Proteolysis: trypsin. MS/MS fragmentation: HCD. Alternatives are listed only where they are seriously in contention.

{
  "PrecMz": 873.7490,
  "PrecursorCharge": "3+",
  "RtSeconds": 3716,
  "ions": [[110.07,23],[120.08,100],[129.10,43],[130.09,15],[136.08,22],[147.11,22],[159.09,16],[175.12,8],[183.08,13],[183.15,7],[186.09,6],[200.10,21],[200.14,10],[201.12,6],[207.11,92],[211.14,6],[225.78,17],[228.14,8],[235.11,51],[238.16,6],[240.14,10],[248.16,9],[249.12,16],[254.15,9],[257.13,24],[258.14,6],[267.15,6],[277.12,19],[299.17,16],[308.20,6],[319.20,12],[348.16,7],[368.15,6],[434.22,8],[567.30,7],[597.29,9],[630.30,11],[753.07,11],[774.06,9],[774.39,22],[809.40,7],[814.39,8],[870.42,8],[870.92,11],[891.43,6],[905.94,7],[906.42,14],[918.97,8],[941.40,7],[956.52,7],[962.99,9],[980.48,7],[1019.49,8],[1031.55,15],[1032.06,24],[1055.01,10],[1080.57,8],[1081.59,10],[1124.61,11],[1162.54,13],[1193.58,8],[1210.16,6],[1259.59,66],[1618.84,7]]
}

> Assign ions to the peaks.
110.07 -> H immonium | 120.08 -> F immonium | 129.10 -> y1-H2O | 130.09 -> y1-NH3 | 136.08 -> Y immonium | 147.11 -> y1 | 186.09 -> int(AN) | 200.14 -> int(NL-CO) | 207.11 -> a2 | 228.14 -> int(NL) | 235.11 -> b2 | 248.16 -> y2 | 249.12 -> int(FE-CO) | 277.12 -> int(FE) | 299.17 -> int(ANL) | 319.20 -> y3 | 348.16 -> int(FEA) | 368.15 -> int(TEH) | 434.22 -> y4 | 597.29 -> y5 | 630.30 -> y11++ | 809.40 -> b7 | 870.42 -> y15++ | 870.92 -> y15++ iso1 | 905.94 -> y16++ | 1019.49 -> y18++ | 1055.01 -> y19++ | 1162.54 -> y10 | 1259.59 -> y11

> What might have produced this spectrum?
SFFEANLALTEHPPSFSFYDATK
Match confidence: 98%
Next best: -

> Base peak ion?
mz=120.08; ion=F immonium; description=the immonium ion of phenylalanine

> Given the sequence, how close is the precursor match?
Theoretical m/z 873.7516; mass error -3.0 ppm.

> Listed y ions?
y1, y2, y3, y4, y5, y10, y11, y15, y16, y18 and y19.